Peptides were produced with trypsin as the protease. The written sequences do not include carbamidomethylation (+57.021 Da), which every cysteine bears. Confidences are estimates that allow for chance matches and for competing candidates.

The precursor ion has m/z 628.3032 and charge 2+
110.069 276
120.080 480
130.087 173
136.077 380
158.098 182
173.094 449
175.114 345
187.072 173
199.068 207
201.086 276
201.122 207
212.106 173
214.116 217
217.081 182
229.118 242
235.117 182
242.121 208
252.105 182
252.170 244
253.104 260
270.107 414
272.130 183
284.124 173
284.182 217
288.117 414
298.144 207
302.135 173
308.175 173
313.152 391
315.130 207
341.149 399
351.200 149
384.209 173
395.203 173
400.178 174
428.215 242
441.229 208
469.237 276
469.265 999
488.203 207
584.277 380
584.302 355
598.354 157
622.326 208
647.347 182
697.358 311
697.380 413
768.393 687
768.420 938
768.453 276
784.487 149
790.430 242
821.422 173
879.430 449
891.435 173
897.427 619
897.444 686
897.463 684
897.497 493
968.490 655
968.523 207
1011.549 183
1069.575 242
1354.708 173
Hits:
* ADTAEAIDFFR - 0.99
PTMs: none; Calculated monoisotopic mass: 1254.5881 Da; Error: +3.0 ppm; Explained intensity: 34%; Bond coverage: 7 of 10; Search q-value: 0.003; Observed mass: 1254.592 Da; Order not fixed by the main ion series: A1-D2, F9-R11
Identified fragments:
m/z 120.080: immonium F
m/z 187.072: b2
m/z 270.107: b3-H2O
m/z 284.124: internal-TAE-H2O
m/z 288.117: b3
m/z 302.135: internal-TAE
m/z 341.149: b4-H2O
m/z 469.265: y3
m/z 488.203: b5
m/z 584.277: y4
m/z 697.358: y5
m/z 768.393: y6
m/z 879.430: y7-H2O
m/z 897.444: y7
m/z 968.490: y8